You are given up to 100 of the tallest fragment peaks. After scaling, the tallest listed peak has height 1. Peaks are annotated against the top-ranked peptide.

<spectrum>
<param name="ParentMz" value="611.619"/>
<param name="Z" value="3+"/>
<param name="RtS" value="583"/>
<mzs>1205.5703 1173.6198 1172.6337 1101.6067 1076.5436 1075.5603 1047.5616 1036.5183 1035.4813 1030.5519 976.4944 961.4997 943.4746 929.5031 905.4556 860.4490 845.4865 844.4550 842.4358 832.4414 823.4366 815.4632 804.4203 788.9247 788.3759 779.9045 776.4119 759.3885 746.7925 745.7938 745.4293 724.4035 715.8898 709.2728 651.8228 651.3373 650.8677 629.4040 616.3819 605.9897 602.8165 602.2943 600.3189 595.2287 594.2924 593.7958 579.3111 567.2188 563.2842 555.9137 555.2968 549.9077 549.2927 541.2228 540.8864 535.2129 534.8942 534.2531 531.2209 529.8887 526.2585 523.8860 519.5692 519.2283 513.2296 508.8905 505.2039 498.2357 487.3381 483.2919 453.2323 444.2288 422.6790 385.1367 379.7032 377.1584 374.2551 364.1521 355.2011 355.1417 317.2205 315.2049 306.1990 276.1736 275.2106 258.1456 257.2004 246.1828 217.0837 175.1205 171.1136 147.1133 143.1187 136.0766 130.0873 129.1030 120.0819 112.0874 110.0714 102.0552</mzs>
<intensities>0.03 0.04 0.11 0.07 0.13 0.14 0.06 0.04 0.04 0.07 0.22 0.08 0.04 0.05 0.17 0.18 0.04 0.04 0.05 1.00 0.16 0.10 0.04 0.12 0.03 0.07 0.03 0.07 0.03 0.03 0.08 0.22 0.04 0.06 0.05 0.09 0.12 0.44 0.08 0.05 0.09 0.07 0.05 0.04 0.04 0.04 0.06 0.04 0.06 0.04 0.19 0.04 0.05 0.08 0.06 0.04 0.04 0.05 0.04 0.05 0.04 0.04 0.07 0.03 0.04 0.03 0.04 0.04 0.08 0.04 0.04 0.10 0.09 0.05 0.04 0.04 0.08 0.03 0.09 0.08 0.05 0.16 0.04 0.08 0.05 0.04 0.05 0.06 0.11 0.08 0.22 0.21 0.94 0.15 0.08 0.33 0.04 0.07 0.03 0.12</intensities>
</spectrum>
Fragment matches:
y1: 175.1205
y3: 374.2551
y4: 487.3381
y5: 616.3819
y6: 745.4293
y7: 860.4490
y8: 961.4997
b5: 595.2287
b6: 709.2728
b6++: 355.1417
y7-H2O: 842.4358
y8-H2O: 943.4746
Imm-E: 102.0552
Imm-H: 110.0714
Imm-R-NH3: 112.0874
Imm-Y: 136.0766
Shortlist:
1. M[Oxidation]QHE[Dehydrated]ANYTDEELAKR: 30%

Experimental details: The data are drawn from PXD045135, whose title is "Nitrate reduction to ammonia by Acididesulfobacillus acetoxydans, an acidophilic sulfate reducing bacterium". The sample comes from Acididesulfobacillus acetoxydans. Experimental condition: strain: DSM 29876; material: cells; medium: anoxic basal medium with glycerol and yeast extract; time: mid-exponential phase; treatment: sulfate as electron acceptor (20 mM sulfate). The protease here was trypsin. Tandem mass spectra were obtained on Orbitrap Exploris 480 by means of HCD fragmentation.